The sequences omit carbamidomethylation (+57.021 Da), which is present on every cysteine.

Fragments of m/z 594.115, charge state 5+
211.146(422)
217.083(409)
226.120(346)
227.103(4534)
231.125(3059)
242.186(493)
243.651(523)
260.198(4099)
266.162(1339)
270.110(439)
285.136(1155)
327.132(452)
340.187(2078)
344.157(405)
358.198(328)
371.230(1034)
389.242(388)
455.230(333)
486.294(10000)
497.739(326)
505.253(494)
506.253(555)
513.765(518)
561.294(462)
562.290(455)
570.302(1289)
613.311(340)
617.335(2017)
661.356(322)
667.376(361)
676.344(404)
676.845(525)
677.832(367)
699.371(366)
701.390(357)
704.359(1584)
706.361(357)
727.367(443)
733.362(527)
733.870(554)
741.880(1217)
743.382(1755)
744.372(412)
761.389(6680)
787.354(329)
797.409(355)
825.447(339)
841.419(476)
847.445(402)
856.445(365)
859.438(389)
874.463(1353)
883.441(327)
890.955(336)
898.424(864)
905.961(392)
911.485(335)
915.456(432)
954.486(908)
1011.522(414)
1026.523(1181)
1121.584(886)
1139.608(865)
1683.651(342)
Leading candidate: KHFEANNGKLPDNKVIASELGSMPELK [99%]
Modifications: none | Matched intensity: 78% | Protein's organism: Homo sapiens | Neutral mass: 2965.539 Da
Annotated peaks: 211.146 [int. LP] | 217.083 [int. SE] | 227.103 [int. PE] | 242.186 [y2-H2O] | 243.651 [y4^2] | 260.198 [y2] | 266.162 [b2] | 285.136 [int. HF] | 327.132 [int. PDN] | 340.187 [int. PEL] | 371.230 [y3-H2O] | 389.242 [y3] | 455.230 [int. PDNK] | 486.294 [y4] | 505.253 [b9-NH3^2] | 513.765 [b9^2] | 561.294 [b10-H2O^2] | 570.302 [b10^2] | 613.311 [b5] | 617.335 [y5] | 667.376 [int. PDNKVI] | 676.344 [b12^2] | 676.845 [b12^2 isotope] | 704.359 [y6] | 733.362 [b13^2] | 733.870 [b13^2 isotope] | 743.382 [y7-H2O] | 744.372 [y7-NH3] | 761.389 [y7] | 797.409 [b14^2] | 874.463 [y8] | 898.424 [b8] | 905.961 [y17-NH3^2] | 1026.523 [b9] | 1121.584 [b10-H2O] | 1139.608 [b10]

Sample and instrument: The material is from Homo sapiens. Conditions of this sample: material: cultured colon cancer cells; method: Q Exactive LC-MS/MS. The digestion used trypsin. Peptide fragmentation: HCD.